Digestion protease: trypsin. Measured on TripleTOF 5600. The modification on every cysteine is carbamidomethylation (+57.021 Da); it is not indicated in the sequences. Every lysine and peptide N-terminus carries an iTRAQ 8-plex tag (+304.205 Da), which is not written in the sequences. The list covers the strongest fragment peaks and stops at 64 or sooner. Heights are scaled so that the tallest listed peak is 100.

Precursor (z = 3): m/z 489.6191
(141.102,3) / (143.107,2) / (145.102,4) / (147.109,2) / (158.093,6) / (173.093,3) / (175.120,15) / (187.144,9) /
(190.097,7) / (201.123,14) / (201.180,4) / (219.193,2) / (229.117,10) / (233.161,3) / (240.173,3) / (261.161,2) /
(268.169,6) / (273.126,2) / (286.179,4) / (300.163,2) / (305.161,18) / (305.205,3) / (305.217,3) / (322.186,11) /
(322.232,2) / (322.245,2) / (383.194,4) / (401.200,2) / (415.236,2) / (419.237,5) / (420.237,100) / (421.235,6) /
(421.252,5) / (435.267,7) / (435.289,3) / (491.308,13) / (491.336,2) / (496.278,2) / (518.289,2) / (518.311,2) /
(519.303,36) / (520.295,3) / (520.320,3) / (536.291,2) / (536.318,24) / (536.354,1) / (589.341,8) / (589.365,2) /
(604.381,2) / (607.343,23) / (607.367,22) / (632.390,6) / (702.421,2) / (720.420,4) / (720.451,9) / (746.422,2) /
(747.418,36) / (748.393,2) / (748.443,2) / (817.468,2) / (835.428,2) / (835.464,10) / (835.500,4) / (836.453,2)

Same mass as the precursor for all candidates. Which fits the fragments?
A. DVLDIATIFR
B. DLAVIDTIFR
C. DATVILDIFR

Candidate A: DVLDIATIFR. Count of matched b and y ions: 11 for A, 6 for B and 4 for C.

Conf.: 0.99
Peak identities:
420.237 b1
519.303 b2
747.418 b4
536.318 y4
607.367 y5
305.161 y2-NH3
175.120 y1
201.123 int LD-CO
491.308 a2
322.186 y2
835.464 y7
229.117 int LD
720.451 y6
589.341 y5-H2O
435.267 y3
421.235 b1 M+1
632.390 b3
158.093 y1-NH3
268.169 int IAT-H2O
286.179 int IAT
233.161 int IF-CO
173.093 int AT
305.217 whole tag
836.453 y7 M+1
702.421 y6-H2O
817.468 y7-H2O
261.161 int IF
604.381 a3
401.200 int DIAT
518.311 y4-H2O